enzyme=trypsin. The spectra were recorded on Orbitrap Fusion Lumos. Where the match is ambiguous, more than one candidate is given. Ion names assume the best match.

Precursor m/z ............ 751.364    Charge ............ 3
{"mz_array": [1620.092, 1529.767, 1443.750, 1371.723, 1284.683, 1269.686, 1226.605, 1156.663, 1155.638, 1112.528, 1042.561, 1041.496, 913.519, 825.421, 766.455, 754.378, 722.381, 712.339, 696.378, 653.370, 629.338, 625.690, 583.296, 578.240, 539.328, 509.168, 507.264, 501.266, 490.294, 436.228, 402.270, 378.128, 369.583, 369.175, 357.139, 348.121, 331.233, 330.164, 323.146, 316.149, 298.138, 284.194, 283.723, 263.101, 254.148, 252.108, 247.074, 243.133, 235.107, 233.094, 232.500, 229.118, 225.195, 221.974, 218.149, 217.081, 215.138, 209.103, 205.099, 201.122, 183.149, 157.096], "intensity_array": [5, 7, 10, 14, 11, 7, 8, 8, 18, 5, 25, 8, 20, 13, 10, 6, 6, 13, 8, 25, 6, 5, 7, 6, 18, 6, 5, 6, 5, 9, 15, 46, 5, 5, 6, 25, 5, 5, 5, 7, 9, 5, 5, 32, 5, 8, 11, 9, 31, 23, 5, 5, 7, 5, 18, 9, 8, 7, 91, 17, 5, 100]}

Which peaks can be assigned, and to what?
y2-NH3+	201.122
a2+	205.099
HA internal	209.103
EL-CO internal	215.138
SE internal	217.081
y2+	218.149
DL internal	229.118
b2+	233.094
DF-CO internal	235.107
EL internal	243.133
MD internal	247.074
NH internal	252.108
DF internal	263.101
DLS-H2O internal	298.138
DLS internal	316.149
NHA internal	323.146
SEL internal	330.164
y3+	331.233
b3+	348.121
DFD internal	378.128
y4+	402.270
INHA internal	436.228
MDFD internal	509.168
y5+	539.328
y6+	653.370
y7+	766.455
y8+	913.519
y9+	1042.561
y10+	1155.638
y11+	1284.683
y12+	1371.723
y14+	1529.767

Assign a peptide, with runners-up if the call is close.
1. TMDFDLSASELEFINHAIAK (prob. 99%)